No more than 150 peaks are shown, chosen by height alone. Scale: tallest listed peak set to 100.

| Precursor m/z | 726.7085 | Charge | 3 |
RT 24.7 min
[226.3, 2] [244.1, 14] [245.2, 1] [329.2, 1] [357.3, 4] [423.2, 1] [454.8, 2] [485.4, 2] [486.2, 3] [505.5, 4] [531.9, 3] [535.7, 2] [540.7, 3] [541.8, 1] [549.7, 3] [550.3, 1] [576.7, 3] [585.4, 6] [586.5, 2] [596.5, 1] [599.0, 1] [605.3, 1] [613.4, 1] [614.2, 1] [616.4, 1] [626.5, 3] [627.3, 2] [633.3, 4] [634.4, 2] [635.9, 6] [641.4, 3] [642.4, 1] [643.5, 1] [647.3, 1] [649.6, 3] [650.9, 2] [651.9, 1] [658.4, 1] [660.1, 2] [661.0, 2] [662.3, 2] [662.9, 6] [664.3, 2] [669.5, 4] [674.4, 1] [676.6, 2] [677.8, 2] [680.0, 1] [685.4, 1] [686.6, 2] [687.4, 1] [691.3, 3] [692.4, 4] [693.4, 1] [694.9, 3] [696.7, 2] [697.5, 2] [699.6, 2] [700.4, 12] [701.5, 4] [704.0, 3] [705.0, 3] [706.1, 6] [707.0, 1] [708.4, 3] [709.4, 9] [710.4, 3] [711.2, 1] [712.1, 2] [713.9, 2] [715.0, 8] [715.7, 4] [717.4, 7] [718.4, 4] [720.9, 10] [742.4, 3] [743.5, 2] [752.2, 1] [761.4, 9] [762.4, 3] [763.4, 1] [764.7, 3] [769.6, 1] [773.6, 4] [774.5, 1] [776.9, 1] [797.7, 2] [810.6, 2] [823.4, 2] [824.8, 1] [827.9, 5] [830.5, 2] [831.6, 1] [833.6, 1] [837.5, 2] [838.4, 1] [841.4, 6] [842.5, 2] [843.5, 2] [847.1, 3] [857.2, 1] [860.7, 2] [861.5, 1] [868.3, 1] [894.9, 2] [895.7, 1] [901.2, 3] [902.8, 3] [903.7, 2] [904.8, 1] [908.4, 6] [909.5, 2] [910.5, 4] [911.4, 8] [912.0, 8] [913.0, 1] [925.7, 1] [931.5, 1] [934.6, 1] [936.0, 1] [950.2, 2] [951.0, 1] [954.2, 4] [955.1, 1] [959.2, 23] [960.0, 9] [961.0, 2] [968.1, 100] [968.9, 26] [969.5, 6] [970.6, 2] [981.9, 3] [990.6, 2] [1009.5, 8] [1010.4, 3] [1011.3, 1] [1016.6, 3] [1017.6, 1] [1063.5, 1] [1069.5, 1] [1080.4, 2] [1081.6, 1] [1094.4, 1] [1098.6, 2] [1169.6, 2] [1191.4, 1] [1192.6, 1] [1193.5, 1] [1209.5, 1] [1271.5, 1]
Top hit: VVNKAETVQEATFQM(+15.99)ELPK, 99%
Share of listed intensity explained: 48%; Protein's organism: Equus caballus; Observed mass: 2177.104 Da; Order not fixed by the main ion series: V1-E6
Explained peaks: [(244.1, "y_2"), (357.3, "y_3"), (486.2, "y_4"), (585.4, "b_11 2+"), (633.3, "y_5"), (635.9, "b_12 2+"), (641.4, "b_6"), (642.4, "b_6 13C"), (669.5, "y_11 2+"), (700.4, "b_13-H2O 2+"), (709.4, "b_13 2+"), (720.9, "prec-H2O 3+"), (742.4, "b_7"), (743.5, "b_7 13C"), (761.4, "y_6"), (762.4, "y_6 13C"), (773.6, "b_14 2+"), (841.4, "b_8"), (842.5, "b_8 13C"), (908.4, "y_7"), (909.5, "y_7 13C"), (911.4, "b_16 2+"), (959.2, "b_17-H2O 2+"), (968.1, "b_17 2+"), (969.5, "b_9"), (970.6, "b_9 13C"), (1009.5, "y_8"), (1010.4, "y_8 13C"), (1016.6, "b_18 2+"), (1098.6, "b_10")]

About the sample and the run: Sampled organism(s): Equus caballus. The sample was digested using trypsin. The spectra were recorded on Orbitrap Fusion. Fragment m/z values are accurate only to about 0.5.